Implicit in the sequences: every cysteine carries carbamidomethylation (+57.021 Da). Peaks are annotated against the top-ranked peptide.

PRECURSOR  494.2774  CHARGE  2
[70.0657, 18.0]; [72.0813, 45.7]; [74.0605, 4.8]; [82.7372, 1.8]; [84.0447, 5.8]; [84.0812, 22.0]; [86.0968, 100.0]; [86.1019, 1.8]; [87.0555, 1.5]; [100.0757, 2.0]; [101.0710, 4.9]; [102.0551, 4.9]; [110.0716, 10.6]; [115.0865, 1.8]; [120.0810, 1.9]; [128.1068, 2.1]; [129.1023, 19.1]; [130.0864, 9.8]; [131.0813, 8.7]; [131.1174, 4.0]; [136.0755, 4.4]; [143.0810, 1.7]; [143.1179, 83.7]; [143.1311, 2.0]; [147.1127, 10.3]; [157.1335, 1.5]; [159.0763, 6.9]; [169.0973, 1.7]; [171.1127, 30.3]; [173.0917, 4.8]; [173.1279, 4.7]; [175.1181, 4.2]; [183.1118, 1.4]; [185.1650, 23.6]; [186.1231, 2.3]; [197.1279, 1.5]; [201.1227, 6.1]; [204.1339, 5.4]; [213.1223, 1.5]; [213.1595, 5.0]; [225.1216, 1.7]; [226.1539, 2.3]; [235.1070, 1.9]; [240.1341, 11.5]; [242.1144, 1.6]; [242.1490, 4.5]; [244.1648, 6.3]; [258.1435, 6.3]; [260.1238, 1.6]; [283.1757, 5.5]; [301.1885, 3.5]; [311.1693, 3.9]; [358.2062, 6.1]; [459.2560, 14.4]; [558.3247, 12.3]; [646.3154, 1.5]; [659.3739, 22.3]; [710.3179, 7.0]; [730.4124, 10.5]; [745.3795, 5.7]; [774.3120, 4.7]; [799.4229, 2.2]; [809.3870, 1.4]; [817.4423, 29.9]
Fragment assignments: 147.1127 y1 +K; 244.1648 y2 +P; 301.1885 y3 +G; 358.2062 y4 +G; 459.2560 y5 +T; 558.3247 y6 +V; 659.3739 y7 +T; 730.4124 y8 +A; 817.4423 y9 +S; 171.1127 b2 +GL; 258.1435 b3 +S; 129.1023 y1-H2O; 130.0864 y1-NH3; 226.1539 y2-H2O; 283.1757 y3-H2O; 799.4229 y9-H2O; 240.1341 b3-H2O; 311.1693 b4-H2O; 143.1179 a2; 131.0813 int(SA-CO); 159.0763 int(SA); 173.0917 int(AT); 173.1279 int(LS-CO); 183.1118 int(LS-H2O); 201.1227 int(LS); 242.1144 int(SAT-H2O); 260.1238 int(SAT); 70.0657 P immonium; 72.0813 V immonium; 74.0605 T immonium; 84.0812 K-NH3 immonium; 86.0968 L/I immonium
Shortlist:
1) GLSATVTGGPK - 99%
Formula: C42H74N12O15
Mass error: +0.6 ppm
Intensity explained: 80%
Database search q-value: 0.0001
Protein match: Myelin proteolipid protein (PLP1, P47790)
Location: 112-122
Stretches of unproven order: G1-L2

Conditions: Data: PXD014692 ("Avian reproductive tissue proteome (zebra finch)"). The sample originates from Taeniopygia guttata. Sample details: run type: fraction series; extract: RIPA buffer protein extract, SDS-PAGE in-gel tryptic digest. The digest was prepared with trypsin. Acquisition: HCD on Q Exactive.